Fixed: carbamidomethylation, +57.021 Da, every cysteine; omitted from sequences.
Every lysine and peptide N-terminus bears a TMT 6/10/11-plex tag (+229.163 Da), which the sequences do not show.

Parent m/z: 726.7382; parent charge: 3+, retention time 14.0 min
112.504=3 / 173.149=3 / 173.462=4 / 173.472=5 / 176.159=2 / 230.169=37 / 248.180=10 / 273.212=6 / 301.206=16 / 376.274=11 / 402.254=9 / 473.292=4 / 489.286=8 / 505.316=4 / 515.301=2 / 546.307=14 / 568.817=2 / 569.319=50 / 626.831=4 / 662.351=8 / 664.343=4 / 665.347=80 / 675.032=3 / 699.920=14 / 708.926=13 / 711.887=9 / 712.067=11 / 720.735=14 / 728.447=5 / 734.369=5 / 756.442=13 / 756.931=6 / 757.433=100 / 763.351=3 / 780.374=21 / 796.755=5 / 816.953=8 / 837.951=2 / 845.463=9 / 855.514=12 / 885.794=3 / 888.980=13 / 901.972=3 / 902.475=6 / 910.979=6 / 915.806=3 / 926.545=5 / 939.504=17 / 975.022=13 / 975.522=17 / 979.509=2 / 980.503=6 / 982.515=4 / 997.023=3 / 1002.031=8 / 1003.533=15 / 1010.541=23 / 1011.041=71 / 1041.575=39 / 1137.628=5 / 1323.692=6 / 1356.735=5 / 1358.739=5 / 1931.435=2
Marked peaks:
| m/z | ion |
|---|---|
| 230.169 | intact tag |
| 273.212 | a1+ |
| 301.206 | b1+ |
| 376.274 | y1+ |
| 402.254 | b2+ |
| 473.292 | internal DK |
| 489.286 | b3+ |
| 505.316 | y2+ |
| 546.307 | b4+ |
| 569.319 | y5++ |
| 626.831 | y6++ |
| 662.351 | y7++ |
| 665.347 | y3+ |
| 699.920 | b10++ |
| 711.887 | y8++ |
| 720.735 | precursor-H2O+++ |
| 728.447 | a6+ |
| 756.442 | b6+ |
| 757.433 | b11++ |
| 763.351 | y4-NH3+ |
| 780.374 | y4+ |
| 816.953 | y10++ |
| 845.463 | y11++ |
| 855.514 | b7+ |
| 888.980 | y12++ |
| 901.972 | b13++ |
| 902.475 | b13++ M+1 |
| 926.545 | b8+ |
| 939.504 | y13++ |
| 1041.575 | b9+ |
| 1137.628 | y5+ |
| 1323.692 | y7+ |
Proposed peptide: ATSGPIVADKN[Deamidated]CEK
Estimated confidence: firm, 99%
Other candidates: none in contention
Molecular formula: C85[13C]12H163N20[15N]3O30S
Theoretical neutral mass: 2177.1971 Da
Error: -2.0 ppm
Share of listed intensity explained: 67%
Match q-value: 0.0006
Source protein: proteasome endopeptidase complex (CTHT_0054640, G0SBS7)
Residues: 49-62
Species: Chaetomium thermophilum
Order taken from the database: P5-I6

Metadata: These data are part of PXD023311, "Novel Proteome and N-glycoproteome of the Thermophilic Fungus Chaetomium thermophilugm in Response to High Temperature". Taxonomy: Thermochaetoides thermophila. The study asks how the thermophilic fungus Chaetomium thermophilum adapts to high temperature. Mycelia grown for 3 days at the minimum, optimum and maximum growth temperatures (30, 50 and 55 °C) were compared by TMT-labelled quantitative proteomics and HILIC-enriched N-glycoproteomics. Recorded for this sample: strain: CGMCC 3.17990; material: mycelium; medium: CCM medium; time: 3 days growth; temperature: 30, 50 and 55 °C mixed in one TMT set; fraction: 14. Protease: trypsin. Which instrument and fragmentation? Q Exactive Plus and HCD.